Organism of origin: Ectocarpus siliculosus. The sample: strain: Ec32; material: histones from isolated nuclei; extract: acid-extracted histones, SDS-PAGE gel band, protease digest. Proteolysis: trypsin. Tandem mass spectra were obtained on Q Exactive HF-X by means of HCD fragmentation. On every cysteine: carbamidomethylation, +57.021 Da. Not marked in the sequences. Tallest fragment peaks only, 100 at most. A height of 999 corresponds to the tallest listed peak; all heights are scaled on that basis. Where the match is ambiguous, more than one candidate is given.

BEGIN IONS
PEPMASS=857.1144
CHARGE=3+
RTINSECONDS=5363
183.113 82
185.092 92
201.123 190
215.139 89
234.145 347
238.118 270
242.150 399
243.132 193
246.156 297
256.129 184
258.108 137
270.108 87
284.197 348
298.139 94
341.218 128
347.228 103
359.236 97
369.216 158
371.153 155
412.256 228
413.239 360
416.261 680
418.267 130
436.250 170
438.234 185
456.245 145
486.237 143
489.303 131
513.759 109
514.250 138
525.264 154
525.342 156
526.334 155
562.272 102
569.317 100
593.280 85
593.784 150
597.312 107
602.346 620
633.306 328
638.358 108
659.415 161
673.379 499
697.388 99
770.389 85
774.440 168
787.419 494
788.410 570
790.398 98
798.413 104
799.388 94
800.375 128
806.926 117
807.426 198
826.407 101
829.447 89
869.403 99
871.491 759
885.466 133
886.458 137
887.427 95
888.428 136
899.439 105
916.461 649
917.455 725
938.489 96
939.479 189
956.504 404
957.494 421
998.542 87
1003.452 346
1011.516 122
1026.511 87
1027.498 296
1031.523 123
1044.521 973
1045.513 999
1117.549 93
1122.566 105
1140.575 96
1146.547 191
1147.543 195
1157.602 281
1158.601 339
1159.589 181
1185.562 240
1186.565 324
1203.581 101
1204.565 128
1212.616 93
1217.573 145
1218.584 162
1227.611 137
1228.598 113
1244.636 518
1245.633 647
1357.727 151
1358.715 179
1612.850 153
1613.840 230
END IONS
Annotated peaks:
- y_2, 246.156
- y_3, 359.236
- y_4, 416.261
- y_5, 602.346
- y_6, 673.379
- y_7, 787.419
- y_8, 916.461
- y_9, 1044.521
- y_10, 1157.602
- y_11, 1244.636
- y_12, 1357.727
- y_15, 1612.850
- y_15^2, 806.926
- b_3, 284.197
- b_4, 413.239
- b_5, 526.334
- b_8, 829.447
- b_9, 886.458
- b_10, 957.494
- b_13, 1212.616
- y_7-NH3, 770.389
- y_8-NH3, 899.439
- y_9-H2O, 1026.511
- y_9-NH3, 1027.498
- y_9-H2O^2, 513.759
- y_9-NH3^2, 514.250
- y_10-NH3, 1140.575
- y_11-NH3, 1227.611
- y_15-NH3^2, 798.413
- b_7-NH3, 697.388
- b_10-H2O, 939.479
- internal APS-H2O, 238.118
- internal GLA, 242.150
- internal APS, 256.129
- internal PSAL, 369.216
- internal PSALS, 456.245
- y_15^2 isotope, 807.426
- y_10 isotope, 1158.601
- y_11 isotope, 1245.633
- y_15 isotope, 1613.840
Assignment: AVLQ[Deamidated]ITSDGAPSALSIQENAWGLAR
Conf.: tentative
Also possible: AVLQITSDGAPSALSIQENAWGLAR selected as M+1 (speculative)
Deamidation and a 13C precursor both add about 1 Da.
Measured neutral mass: 2568.321 Da